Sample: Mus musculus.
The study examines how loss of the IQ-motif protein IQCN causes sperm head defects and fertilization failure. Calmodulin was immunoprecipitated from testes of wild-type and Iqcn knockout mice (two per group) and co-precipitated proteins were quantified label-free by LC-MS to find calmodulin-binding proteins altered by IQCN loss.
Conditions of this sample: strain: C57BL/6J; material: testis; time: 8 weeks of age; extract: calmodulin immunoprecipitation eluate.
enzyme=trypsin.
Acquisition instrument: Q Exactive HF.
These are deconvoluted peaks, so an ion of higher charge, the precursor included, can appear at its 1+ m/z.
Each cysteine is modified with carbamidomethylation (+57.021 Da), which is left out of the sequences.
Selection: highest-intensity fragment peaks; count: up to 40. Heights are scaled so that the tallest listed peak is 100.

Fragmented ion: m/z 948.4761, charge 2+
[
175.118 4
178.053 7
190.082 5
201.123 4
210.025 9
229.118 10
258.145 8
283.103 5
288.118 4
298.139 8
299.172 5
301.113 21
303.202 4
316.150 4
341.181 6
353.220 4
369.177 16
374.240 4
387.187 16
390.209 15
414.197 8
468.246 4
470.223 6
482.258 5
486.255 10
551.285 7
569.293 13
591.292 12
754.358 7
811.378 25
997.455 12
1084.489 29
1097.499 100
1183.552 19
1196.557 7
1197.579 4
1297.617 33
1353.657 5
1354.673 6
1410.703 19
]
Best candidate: VQ[Deamidated]SAVITVPAYFNDSQR
Chance of being right: 0.98
Mods: deamidation on Q2; Chemical formula: C84H130N22O28; Intensity explained: 53%; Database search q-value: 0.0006; Order taken from the database: V1-Q2, P9-D14, S15-Q16
Annotated peaks: {"175.118": "y1", "201.123": "a2", "229.118": "b2", "258.145": "internal SAV", "288.118": "internal Q[Deamidated]SA", "298.139": "b3-H2O", "316.150": "b3", "369.177": "b4-H2O", "387.187": "b4", "390.209": "y3", "468.246": "b5-H2O", "486.255": "b5", "1097.499": "y9", "1196.557": "y10", "1297.617": "y11", "1410.703": "y12"}